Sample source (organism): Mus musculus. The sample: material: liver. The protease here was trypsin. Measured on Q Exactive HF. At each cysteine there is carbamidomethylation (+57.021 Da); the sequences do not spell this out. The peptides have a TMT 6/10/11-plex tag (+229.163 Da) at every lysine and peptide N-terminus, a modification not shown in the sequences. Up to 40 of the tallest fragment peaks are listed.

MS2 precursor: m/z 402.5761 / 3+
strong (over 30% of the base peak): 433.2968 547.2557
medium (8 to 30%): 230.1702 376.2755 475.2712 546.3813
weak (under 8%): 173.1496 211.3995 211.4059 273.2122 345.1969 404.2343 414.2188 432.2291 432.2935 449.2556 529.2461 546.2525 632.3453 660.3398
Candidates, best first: {"DSDILGK": "99%"}
PTMs: only the fixed ones | Formula: C47[13C]8H94N10[15N]2O17 | Precursor mass error: -0.4 ppm | Share of listed intensity explained: 90% | Bond coverage: 6 of 6 | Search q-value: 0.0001 | Precursor neutral mass: 1204.706 Da | Residues whose order the peaks leave open: none
Peak labels: 230.1702: tag ion; 345.1969: b_1; 376.2755: y_1; 404.2343: a_2; 414.2188: b_2-18; 432.2291: b_2; 433.2968: y_2; 529.2461: b_3-18; 546.3813: y_3; 547.2557: b_3; 632.3453: a_4; 660.3398: b_4